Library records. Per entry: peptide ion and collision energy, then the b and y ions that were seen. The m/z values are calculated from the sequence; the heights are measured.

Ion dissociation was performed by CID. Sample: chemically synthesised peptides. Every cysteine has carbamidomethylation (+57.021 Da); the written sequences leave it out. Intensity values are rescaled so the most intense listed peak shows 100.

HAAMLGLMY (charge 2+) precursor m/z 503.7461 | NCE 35
(694.37 100.0) (b7)
(825.41 97.4) (b8)
(413.21 68.0) (b8²⁺)
(313.12 47.1) (y2)
(182.08 40.3) (y1)
(347.69 12.6) (b7²⁺)
(524.26 5.6) (b5)
(581.29 4.9) (b6)
(483.23 4.8) (y4)
(411.18 3.4) (b4)
(596.31 3.1) (y5)
(426.21 2.1) (y3)
(727.35 0.4) (y6)
(280.14 0.2) (b3)
(291.15 0.2) (b6²⁺)
(209.10 0.1) (b2)
(798.39 0.1) (y7)
(206.09 0.1) (b4²⁺)

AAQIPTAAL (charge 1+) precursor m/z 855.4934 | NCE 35
(472.28 100.0) (y5)
(724.40 64.8) (b8)
(653.36 63.4) (b7)
(585.36 10.2) (y6)
(713.42 6.0) (y7)
(582.32 3.8) (b6)
(384.22 3.5) (b4)
(271.14 2.5) (b3)
(481.28 1.4) (b5)
(274.18 1.0) (y3)
(375.22 0.6) (y4)
(784.46 0.3) (y8)

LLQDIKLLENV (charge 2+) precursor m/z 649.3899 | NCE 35
(937.61 100.0) (b8)
(536.31 96.8) (y9²⁺)
(590.85 76.3) (b10²⁺)
(583.34 73.0) (b5)
(1066.65 63.7) (b9)
(715.43 55.6) (y6)
(943.55 41.5) (y8)
(1071.60 30.9) (y9)
(361.17 30.3) (y3)
(470.26 22.4) (b4)
(824.52 21.8) (b7)
(232.13 21.0) (y2)
(587.34 20.8) (y5)
(355.23 16.7) (b3)
(828.52 16.4) (y7)
(711.44 15.8) (b6)
(474.26 13.9) (y4)
(227.18 11.5) (b2)
(469.31 5.7) (b8²⁺)
(1180.69 3.9) (b10)
(356.22 3.2) (b6²⁺)
(472.28 2.7) (y8²⁺)
(358.22 2.2) (y6²⁺)
(414.76 1.4) (y7²⁺)
(1184.69 1.0) (y10)
(412.77 0.6) (b7²⁺)

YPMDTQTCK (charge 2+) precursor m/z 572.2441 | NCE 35
(490.71 100.0) (y8²⁺)
(883.36 38.9) (y7)
(752.32 23.3) (y6)
(637.30 14.9) (y5)
(980.42 11.3) (y8)
(507.19 8.5) (b4)
(261.12 7.6) (b2)
(442.19 5.1) (y7²⁺)
(408.19 4.4) (y3)
(536.25 2.9) (y4)
(392.16 2.5) (b3)
(307.14 2.4) (y2)
(736.30 2.1) (b6)
(997.38 1.9) (b8)
(608.24 1.1) (b5)
(837.34 1.1) (b7)
(319.15 0.1) (y5²⁺)

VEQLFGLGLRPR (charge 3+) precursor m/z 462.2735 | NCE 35
(578.85 100.0) (y10²⁺)
(514.82 26.2) (y9²⁺)
(229.12 11.8) (b2)
(384.75 10.6) (y7²⁺)
(643.37 10.5) (y11²⁺)
(541.36 6.5) (y4)
(357.18 5.3) (b3)
(458.28 3.4) (y8²⁺)
(272.17 2.5) (y2)
(470.26 2.0) (b4)
(617.33 1.5) (b5)
(428.27 1.5) (y3)
(605.85 1.5) (b11²⁺)
(356.23 1.5) (y6²⁺)
(175.12 1.3) (y1)
(299.69 0.8) (y5²⁺)
(915.55 0.4) (y8)
(787.43 0.2) (b7)
(598.38 0.1) (y5)
(711.46 0.1) (y6)
(768.48 0.1) (y7)
(674.35 0.1) (b6)